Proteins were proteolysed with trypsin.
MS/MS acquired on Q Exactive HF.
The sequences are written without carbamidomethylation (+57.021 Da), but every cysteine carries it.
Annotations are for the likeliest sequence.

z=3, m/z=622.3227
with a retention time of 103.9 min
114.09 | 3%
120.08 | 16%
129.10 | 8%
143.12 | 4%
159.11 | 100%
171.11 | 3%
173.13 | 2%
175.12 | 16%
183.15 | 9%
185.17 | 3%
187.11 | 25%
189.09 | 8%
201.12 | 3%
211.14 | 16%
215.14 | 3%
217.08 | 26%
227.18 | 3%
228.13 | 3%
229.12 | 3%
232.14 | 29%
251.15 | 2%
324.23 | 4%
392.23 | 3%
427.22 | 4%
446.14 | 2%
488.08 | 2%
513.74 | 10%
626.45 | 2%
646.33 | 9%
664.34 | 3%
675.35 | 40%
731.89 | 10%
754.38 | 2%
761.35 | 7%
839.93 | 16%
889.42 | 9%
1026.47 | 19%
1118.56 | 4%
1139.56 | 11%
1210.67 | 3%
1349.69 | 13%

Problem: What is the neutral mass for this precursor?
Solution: Applying (m/z − 1.00728) × 3 yields 1863.946 Da.

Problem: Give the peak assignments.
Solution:
mz,ion
159.11,a2+
175.12,y1+
183.15,int LP-CO
187.11,b2+
189.09,int SE-CO
201.12,int LN[Deamidated]-CO
211.14,int LP
217.08,int SE
227.18,int IL
229.12,int LN[Deamidated]
232.14,y2+
251.15,int LH
324.23,int LPI
427.22,int SELP
513.74,y8++
646.33,y5+
675.35,y11++
731.89,y12++
761.35,y6+
839.93,y14++
889.42,y7+
1026.47,y8+
1139.56,y9+
1349.69,y11+

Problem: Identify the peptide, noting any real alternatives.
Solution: SVSELPILHQDWLN[Deamidated]GR (confidence 98%)